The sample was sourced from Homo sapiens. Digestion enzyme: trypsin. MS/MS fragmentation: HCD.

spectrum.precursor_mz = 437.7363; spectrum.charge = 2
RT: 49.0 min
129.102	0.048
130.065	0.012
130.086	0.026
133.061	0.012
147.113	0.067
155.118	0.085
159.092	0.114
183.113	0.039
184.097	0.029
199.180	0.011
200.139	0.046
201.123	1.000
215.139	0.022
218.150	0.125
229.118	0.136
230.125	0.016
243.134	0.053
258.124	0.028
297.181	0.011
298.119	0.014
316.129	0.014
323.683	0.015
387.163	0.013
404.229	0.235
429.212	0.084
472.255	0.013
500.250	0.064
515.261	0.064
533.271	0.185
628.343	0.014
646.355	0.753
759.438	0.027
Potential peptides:
1. N[+0.9840]ILEWAK (99%)
Elemental formula: C41H63N9O12
Matched intensity: 93%
Backbone bonds with an ion: 6 of 6
Protein: RWD domain-containing protein 2B (RWDD2B, P57060)
Precursor neutral mass: 873.458 Da
Order taken from the database: none
Interpreted peaks:
  129.10 y1-H2O
  130.09 y1-NH3
  147.11 y1
  159.09 immonium W
  200.14 y2-H2O
  201.12 a2
  215.14 internal LE-CO
  218.15 y2
  229.12 b2
  243.13 internal LE
  258.12 internal WA
  298.12 internal EW-H2O
  316.13 internal EW
  323.68 y5^2
  387.16 internal EWA
  404.23 y3
  429.21 internal LEW
  500.25 internal LEWA
  515.26 y4-H2O
  533.27 y4
  628.34 y5-H2O
  646.36 y5
  759.44 y6